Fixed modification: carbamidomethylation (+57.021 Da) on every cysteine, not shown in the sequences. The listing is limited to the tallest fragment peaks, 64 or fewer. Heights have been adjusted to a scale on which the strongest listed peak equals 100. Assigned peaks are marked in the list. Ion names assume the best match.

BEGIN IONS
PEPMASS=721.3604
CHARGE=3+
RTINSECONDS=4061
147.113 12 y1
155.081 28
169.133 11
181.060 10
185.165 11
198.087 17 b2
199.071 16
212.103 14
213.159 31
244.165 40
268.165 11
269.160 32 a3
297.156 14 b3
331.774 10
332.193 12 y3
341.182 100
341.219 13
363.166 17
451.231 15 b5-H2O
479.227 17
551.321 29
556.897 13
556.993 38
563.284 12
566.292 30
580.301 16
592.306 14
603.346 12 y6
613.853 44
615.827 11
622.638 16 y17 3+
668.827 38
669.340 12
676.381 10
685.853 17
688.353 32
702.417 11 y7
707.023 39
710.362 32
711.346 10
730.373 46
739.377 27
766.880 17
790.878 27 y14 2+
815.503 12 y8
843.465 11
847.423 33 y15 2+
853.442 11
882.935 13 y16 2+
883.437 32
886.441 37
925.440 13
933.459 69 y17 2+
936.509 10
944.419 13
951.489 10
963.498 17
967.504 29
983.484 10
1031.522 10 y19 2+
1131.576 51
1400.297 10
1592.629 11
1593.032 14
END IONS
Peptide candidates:
  [Carbamyl]-GPVTALCHCNGHLVSAIGQK (secure)
Molecular formula: C90H148N30O28S2; Theoretical neutral mass: 2161.0521 Da; Matched intensity: 22%; Backbone bonds with an ion: 11 of 19; Protein match: Cleavage and polyadenylation specificity factor subunit 1 (CPSF1, Q10570)

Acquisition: organism=Homo sapiens. Conditions of this sample: strain: NB4; material: cells; medium: RPMI-1640; method: label-free nanoLC-MS/MS, Q Exactive, Top10 HCD. Proteins were proteolysed with trypsin. How were the ions fragmented? By HCD.